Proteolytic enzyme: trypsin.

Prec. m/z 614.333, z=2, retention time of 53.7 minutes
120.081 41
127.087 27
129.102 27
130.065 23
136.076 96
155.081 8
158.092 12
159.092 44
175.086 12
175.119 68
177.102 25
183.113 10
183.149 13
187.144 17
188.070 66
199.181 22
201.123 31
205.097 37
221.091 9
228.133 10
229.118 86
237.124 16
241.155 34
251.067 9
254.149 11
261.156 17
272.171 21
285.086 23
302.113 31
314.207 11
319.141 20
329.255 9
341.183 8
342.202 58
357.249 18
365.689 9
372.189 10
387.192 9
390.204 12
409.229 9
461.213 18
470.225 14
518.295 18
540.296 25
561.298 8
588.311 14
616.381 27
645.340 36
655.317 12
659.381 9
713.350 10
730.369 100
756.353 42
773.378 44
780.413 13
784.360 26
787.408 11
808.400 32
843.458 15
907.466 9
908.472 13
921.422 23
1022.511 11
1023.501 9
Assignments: y2 +NK (261.156) | y4 +K(carb)E (561.298) | y6 +PD (773.378) | y6 2+ (387.192) | b2 +ID (229.118) | b3 +I (342.202) | y1-H2O (129.102) | y3-H2O (372.189) | y6-NH3 (756.353) | a2 (201.123) | a3 (314.207)
Ranking: {"IDIIPDK(carb)ENK": 0.90}
Molecular formula: C53H90N14O19; Backbone bonds with an ion: 5 of 9; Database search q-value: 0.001; Order not shown by the fragments: I1-D2, P5-D6, K7-E8, N9-K10